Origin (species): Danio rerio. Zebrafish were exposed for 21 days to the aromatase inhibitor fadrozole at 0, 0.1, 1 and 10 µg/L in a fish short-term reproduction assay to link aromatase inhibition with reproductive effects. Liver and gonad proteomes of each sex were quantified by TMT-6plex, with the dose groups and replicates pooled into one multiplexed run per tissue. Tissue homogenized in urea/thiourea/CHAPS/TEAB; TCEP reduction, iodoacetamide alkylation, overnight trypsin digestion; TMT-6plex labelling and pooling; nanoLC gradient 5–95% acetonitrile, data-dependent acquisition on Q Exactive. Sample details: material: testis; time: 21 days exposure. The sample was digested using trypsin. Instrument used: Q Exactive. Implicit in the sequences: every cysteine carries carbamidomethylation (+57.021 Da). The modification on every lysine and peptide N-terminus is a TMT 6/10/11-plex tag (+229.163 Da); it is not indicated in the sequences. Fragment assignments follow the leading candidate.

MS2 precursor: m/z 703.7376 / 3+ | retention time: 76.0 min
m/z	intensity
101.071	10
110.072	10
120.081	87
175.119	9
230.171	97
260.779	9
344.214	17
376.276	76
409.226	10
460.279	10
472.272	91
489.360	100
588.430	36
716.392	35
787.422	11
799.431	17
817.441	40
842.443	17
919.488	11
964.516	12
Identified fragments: 101.071 [imm. Q]; 120.081 [imm. F]; 230.171 [intact tag]; 344.214 [b1]; 376.276 [y1]; 472.272 [b2]; 489.360 [y2]; 588.430 [y3]; 716.392 [b4]; 799.431 [b5-H2O]; 817.441 [b5]; 964.516 [b6]
Likeliest peptide: NQPFTFTLGTGQVIK
Est. probability: 0.99
Error: -6.0 ppm
Bond coverage: 8 of 14
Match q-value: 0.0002
Order not shown by the fragments: P3-F4, T7-Q12